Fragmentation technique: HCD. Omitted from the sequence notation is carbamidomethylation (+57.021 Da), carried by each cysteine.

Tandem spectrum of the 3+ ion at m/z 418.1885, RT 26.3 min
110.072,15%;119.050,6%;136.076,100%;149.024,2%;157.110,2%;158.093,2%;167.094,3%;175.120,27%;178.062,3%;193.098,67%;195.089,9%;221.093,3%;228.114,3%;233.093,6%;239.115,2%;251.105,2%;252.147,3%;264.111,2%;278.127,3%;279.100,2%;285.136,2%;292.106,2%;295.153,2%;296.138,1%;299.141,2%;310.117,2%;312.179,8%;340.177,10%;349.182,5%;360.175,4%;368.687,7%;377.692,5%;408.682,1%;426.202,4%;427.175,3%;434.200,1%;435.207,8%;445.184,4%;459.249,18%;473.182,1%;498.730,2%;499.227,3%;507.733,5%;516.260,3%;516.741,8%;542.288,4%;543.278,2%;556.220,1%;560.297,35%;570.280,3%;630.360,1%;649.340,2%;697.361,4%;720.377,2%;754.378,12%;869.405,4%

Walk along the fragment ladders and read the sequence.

For precursor m/z 418.1885 and charge 3+: neutral mass 1251.544 Da.

y series, C-terminal residue first, counted from water plus a proton (19.018):
y1 175.120: +156.102 = R
y2 312.179: +137.059 = H
y3 459.249: +147.070 = F
y4 560.297: +101.048 = T
y5 697.361: +137.064 = H
y6 754.378: +57.017 = G
y7 869.405: +115.027 = possibly D
Last y -> MH+ (whole peptide): 383.15 = an unassigned stretch

The steps fix <383.15><115.027>GHTFHR, where a mass stands for residues that they leave open.

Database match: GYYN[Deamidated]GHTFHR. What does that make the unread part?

GYY accounts for the 383.15 gap (calc. 383.148).
N[Deamidated] accounts for the 115.027 gap (calc. 115.027).
Calculated mass 1251.542 Da; observed 1251.544 Da.

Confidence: near certain
Interpreted peaks: 110.072 is imm. H | 136.076 is imm. Y | 157.110 is y_1-H2O | 158.093 is y_1-NH3 | 167.094 is int GH-CO | 175.120 is y_1 | 193.098 is a_2 | 195.089 is int GH | 221.093 is b_2 | 239.115 is int HT | 251.105 is int YN[Deamidated]-CO | 278.127 is int GHT-H2O | 279.100 is int YN[Deamidated] | 285.136 is int FH | 295.153 is y_2-NH3 | 296.138 is int GHT | 310.117 is int N[Deamidated]GH | 312.179 is y_2 | 340.177 is y_5-H2O^2 | 349.182 is y_5^2 | 368.687 is y_6-H2O^2 | 377.692 is y_6^2 | 426.202 is y_7-H2O^2 | 435.207 is y_7^2 | 459.249 is y_3 | 473.182 is int YN[Deamidated]GH | 507.733 is y_8-H2O^2 | 516.741 is y_8^2 | 542.288 is y_4-H2O | 560.297 is y_4 | 697.361 is y_5 | 754.378 is y_6 | 869.405 is y_7